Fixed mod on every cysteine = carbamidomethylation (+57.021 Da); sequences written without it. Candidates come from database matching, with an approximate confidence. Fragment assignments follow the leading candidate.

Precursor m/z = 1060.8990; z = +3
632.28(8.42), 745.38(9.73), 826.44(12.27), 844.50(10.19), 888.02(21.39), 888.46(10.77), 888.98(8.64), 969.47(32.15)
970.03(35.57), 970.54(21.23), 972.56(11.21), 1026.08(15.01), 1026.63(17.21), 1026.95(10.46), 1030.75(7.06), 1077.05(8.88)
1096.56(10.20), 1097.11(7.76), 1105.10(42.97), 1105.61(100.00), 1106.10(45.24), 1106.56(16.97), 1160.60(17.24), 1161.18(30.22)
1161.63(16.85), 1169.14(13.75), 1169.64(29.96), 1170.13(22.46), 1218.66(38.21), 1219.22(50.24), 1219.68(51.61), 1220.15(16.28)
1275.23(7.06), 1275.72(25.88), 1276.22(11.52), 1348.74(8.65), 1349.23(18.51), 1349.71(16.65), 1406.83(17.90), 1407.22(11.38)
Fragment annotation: [(888.02, "y17²⁺"), (969.47, "y18²⁺"), (1026.08, "y19²⁺"), (1077.05, "y20²⁺"), (1105.10, "y21²⁺"), (1169.14, "y22²⁺"), (1218.66, "y23²⁺"), (1275.23, "y24²⁺"), (1349.23, "y25²⁺"), (632.28, "b7"), (745.38, "b8"), (844.50, "b9"), (972.56, "b10"), (1406.83, "b14"), (826.44, "b9-H2O")]
Best hit: ALGGADFLVQGTLYPDVIESVSFKGPSATIK (very likely)
PTMs: none
Error: -0.1 ppm
Bonds covered: 9 of 30
Organism: Acidithiobacillus caldus
Neutral mass: 3179.675 Da
Order not fixed by the main ion series: A1-D6, P15-K31

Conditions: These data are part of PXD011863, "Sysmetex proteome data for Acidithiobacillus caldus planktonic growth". The biological source of the sample is Acidithiobacillus caldus. Recorded for this sample: material: planktonic cells. The digestion used trypsin. Analysis was carried out on LTQ Orbitrap Elite. MS2 resolution: low (0.5 m/z tolerance).